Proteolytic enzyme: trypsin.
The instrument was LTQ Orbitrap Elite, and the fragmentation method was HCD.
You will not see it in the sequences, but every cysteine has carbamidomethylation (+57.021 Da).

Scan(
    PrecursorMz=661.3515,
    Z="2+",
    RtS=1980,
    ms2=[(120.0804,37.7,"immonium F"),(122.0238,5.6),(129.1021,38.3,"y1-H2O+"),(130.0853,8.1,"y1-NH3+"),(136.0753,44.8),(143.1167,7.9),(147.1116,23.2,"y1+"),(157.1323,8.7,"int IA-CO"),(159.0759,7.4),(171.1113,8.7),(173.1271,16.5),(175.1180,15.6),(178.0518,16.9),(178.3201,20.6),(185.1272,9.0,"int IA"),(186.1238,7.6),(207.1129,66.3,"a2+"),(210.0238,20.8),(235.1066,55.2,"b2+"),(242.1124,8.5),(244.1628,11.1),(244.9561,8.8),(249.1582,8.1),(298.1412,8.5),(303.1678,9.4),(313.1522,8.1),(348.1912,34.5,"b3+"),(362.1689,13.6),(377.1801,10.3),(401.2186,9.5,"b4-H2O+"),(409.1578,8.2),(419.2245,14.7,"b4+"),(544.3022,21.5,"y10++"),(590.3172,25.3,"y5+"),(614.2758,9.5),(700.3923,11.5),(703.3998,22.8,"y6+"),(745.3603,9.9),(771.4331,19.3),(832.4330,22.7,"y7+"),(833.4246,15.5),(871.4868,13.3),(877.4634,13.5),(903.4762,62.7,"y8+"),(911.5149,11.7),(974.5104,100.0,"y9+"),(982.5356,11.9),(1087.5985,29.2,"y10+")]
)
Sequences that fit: {"SFIAAEIEDAKK": "very strong"}
Modified residues: none; Molecular formula: C59H96N14O20; Theoretical neutral mass: 1320.6925 Da; Backbone bonds with an ion: 7 of 11; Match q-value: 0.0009; Order not shown by the fragments: S1-F2, E8-K11